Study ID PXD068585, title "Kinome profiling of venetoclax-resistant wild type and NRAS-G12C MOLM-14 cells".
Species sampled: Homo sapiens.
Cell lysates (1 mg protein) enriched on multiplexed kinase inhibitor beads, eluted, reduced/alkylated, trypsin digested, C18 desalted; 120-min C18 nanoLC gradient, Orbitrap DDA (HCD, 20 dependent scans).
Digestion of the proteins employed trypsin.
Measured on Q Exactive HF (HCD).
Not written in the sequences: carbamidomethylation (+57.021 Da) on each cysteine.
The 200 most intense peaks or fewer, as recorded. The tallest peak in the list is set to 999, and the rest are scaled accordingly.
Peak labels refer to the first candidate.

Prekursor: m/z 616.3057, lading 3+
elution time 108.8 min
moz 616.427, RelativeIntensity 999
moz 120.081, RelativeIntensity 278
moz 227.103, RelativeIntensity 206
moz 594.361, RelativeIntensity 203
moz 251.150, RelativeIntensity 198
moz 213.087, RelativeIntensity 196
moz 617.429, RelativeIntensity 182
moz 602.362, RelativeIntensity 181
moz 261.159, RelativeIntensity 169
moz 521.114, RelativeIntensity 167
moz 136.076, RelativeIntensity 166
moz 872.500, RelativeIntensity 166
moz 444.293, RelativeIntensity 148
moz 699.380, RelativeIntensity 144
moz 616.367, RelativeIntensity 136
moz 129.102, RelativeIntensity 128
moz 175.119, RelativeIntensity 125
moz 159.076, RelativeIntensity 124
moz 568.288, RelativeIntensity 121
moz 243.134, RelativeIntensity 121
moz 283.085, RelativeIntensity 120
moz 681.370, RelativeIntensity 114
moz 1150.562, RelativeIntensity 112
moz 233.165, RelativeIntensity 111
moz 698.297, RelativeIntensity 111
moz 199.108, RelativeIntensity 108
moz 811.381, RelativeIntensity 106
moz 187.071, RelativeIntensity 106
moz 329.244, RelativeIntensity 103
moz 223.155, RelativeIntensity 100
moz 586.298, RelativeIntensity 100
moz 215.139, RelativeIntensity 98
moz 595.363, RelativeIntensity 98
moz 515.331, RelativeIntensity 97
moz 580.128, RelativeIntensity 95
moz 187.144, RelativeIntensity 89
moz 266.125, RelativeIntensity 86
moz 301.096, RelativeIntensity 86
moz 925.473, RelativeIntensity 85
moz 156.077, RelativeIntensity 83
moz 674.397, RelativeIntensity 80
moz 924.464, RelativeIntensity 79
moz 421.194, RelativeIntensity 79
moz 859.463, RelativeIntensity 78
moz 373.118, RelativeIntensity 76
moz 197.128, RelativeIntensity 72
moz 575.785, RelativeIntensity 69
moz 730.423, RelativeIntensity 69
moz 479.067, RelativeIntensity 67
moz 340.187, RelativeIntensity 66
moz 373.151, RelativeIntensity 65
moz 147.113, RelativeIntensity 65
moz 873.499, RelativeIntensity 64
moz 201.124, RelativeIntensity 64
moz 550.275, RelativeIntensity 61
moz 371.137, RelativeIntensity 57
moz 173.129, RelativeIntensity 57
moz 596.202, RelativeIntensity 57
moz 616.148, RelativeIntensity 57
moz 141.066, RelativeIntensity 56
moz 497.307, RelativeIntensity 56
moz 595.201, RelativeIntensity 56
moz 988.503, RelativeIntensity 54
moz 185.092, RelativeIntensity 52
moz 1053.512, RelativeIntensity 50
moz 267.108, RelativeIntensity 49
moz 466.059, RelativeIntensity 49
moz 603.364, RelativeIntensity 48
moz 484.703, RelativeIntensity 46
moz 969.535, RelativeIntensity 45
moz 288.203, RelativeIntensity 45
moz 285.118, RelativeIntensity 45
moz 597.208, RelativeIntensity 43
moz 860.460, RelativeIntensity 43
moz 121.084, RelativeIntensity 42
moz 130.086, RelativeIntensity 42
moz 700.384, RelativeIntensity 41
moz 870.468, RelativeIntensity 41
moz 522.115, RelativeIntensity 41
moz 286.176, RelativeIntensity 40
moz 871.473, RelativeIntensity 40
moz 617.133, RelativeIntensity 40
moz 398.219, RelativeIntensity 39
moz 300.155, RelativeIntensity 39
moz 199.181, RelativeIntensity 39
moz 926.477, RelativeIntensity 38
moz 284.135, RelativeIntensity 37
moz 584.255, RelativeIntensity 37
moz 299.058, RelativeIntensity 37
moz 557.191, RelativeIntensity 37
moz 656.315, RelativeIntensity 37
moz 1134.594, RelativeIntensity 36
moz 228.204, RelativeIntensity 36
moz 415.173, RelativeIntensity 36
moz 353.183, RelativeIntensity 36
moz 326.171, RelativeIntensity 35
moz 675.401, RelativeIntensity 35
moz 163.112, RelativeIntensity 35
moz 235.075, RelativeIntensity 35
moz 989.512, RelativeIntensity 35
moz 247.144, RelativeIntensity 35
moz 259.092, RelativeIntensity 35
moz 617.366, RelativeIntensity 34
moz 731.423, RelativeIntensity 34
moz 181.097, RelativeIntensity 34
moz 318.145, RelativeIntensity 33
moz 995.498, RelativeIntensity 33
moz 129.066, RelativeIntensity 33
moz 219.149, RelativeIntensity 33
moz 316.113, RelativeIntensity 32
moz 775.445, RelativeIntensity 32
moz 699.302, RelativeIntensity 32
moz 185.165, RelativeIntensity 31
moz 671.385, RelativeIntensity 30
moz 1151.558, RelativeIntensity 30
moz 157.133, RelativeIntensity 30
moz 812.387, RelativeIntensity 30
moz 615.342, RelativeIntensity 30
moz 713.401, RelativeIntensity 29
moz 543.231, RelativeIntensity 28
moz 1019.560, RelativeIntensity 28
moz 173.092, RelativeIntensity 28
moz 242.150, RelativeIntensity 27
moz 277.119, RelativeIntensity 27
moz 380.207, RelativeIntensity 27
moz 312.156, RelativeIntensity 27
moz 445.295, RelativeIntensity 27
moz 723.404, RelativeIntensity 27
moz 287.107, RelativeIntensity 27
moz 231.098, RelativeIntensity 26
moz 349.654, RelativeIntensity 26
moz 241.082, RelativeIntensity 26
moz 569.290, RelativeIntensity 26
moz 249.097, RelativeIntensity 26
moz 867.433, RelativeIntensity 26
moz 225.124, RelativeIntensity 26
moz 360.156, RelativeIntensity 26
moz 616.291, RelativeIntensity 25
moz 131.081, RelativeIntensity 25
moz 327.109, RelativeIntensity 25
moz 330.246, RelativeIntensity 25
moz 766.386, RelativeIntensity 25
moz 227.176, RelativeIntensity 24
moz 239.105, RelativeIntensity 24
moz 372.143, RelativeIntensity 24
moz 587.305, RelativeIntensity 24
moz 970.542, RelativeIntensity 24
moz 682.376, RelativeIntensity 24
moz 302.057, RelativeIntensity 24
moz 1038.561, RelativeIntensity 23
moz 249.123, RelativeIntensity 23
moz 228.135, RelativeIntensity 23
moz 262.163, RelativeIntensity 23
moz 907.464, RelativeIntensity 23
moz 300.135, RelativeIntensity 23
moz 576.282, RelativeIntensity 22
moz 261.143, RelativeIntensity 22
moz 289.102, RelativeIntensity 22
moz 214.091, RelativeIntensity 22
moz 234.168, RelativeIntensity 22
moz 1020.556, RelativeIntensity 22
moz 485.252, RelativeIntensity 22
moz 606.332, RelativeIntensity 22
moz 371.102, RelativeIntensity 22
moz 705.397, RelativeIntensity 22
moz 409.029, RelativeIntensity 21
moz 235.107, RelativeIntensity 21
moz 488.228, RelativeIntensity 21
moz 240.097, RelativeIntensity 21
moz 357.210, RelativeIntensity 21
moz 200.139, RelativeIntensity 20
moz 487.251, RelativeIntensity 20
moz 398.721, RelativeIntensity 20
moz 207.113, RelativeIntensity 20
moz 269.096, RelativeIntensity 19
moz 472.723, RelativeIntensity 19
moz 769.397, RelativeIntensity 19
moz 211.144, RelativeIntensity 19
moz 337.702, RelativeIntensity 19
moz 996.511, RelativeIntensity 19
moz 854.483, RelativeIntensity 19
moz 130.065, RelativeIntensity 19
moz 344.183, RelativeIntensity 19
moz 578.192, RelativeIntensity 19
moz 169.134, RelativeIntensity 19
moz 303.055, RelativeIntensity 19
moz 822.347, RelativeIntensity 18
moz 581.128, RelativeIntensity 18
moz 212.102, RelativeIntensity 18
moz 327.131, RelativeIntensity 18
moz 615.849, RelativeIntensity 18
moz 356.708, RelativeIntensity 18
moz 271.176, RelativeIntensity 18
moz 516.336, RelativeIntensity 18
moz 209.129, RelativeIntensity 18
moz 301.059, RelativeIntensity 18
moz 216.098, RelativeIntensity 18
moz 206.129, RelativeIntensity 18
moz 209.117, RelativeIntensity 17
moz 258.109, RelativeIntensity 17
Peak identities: y1 (175.119), y2 (288.203), y4 (444.293), y5 (515.331), y6 (602.362), y7 (730.423), y8 (859.463), y9 (988.503), b2 (187.071), b3 (316.113), y2-NH3 (271.176), y7-NH3 (713.401), y7-H2O++ (356.708), a2 (159.076), y4 iso1 (445.295), y5 iso1 (516.336), y6 iso1 (603.364), y7 iso1 (731.423), y8 iso1 (860.460), y9 iso1 (989.512)
Match: GEESLETLEEQSAGVIR - good, 90%
Modified residues: none
Molecular formula: C76H127N21O32
Matched intensity: 11%
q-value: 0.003
Source protein: Nesprin-3 (SYNE3, Q6ZMZ3)
Residues: 272-288